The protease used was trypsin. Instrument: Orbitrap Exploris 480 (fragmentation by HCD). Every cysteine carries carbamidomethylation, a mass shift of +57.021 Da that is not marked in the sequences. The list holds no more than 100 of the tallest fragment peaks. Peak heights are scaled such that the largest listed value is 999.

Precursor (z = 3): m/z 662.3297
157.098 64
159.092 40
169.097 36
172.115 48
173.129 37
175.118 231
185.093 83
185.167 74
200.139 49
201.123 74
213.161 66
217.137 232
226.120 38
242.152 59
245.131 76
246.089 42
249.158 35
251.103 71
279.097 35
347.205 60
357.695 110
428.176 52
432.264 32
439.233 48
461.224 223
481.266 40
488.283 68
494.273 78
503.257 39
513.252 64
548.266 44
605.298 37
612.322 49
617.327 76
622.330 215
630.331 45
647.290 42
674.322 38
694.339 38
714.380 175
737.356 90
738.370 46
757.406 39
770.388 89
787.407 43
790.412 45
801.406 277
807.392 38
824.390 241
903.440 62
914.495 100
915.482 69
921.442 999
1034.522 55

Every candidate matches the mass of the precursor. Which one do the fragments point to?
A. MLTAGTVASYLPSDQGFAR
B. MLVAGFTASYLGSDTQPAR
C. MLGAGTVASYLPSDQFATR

The answer is C.

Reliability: 99%
Labelled peaks: y1 175.118; y3 347.205; y4 494.273; y5 622.330; y6 737.356; y7 824.390; y8 921.442; y8(2+) 461.224; y9 1034.522; b2 245.131; b7 630.331; y5-NH3 605.298; b6-H2O 513.252; b7-H2O 612.322; b9-H2O 770.388; a2 217.137; int PS-CO 157.098; int TV-CO 173.129; int PS 185.093; int TV 201.123; int LGA 242.152; int SY 251.103; int PSDQ 428.176